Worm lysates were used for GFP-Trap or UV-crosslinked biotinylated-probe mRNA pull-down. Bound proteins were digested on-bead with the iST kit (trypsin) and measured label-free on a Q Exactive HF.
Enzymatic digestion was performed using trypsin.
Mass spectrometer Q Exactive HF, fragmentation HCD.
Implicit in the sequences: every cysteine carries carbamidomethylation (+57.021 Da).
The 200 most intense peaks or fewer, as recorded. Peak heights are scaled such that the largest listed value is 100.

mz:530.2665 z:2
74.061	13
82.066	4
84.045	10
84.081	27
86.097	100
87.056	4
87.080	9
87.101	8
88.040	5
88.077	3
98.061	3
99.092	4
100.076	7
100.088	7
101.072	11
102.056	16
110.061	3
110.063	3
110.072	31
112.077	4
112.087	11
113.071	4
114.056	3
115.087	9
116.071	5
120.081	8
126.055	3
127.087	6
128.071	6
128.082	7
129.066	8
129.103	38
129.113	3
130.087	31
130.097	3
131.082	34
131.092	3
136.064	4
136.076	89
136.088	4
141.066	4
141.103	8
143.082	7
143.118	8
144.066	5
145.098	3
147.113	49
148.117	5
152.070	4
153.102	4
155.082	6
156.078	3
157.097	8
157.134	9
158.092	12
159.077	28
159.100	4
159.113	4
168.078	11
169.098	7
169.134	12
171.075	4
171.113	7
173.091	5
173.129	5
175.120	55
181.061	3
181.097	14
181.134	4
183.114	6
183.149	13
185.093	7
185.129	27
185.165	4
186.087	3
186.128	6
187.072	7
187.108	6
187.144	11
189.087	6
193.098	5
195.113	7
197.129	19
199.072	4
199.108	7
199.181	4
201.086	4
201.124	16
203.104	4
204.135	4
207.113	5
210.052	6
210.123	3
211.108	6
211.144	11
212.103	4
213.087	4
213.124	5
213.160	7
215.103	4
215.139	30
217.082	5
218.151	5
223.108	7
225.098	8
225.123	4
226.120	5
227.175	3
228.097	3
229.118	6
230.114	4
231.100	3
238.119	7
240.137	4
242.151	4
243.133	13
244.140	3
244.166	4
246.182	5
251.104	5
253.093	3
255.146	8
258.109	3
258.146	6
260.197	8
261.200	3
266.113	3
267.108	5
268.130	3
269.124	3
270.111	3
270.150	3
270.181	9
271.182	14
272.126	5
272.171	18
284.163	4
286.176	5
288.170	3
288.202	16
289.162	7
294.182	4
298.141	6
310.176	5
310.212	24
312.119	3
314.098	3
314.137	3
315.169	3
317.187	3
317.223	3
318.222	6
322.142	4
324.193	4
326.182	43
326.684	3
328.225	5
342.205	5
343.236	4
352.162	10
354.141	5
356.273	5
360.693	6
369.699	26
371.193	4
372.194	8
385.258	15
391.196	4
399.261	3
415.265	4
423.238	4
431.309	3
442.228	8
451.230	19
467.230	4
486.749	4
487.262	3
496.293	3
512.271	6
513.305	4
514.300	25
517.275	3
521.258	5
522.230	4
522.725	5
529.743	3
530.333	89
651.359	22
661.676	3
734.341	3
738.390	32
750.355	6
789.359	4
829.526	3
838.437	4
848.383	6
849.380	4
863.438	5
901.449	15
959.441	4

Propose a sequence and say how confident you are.
SAYSHELPR (99%)

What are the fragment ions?
mz,ion
86.10,imm(L/I)
136.08,imm(Y)
175.12,y1
326.18,y5²⁺
131.08,a2
738.39,y6
110.07,imm(H)
215.14,internal-EL-CO
159.08,b2
369.70,y6²⁺
514.30,y4
651.36,y5
451.23,y7²⁺
272.17,y2
102.06,imm(E)
901.45,y7
385.26,y3
183.15,internal-LP-CO
243.13,internal-EL
158.09,y1-NH3
211.14,internal-LP
112.09,imm(R-NH3)
84.05,imm(E-H2O)
225.10,internal-SH
87.10,imm(L/I) 13C
442.23,y7-H2O²⁺
255.15,y2-NH3
223.11,internal-YS-CO
360.69,y6-H2O²⁺
251.10,internal-YS
521.26,parent-H2O²⁺
354.14,internal-SHE
267.11,internal-HE
225.12,internal-EL-H2O
141.07,b2-H2O
322.14,b3
486.75,y8²⁺
129.11,imm(R)
326.68,y5²⁺ 13C
496.29,y4-H2O

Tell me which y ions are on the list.
y1, y2, y3, y4, y5, y6, y7 and y8.

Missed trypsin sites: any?
There are none.

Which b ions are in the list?
b2 and b3.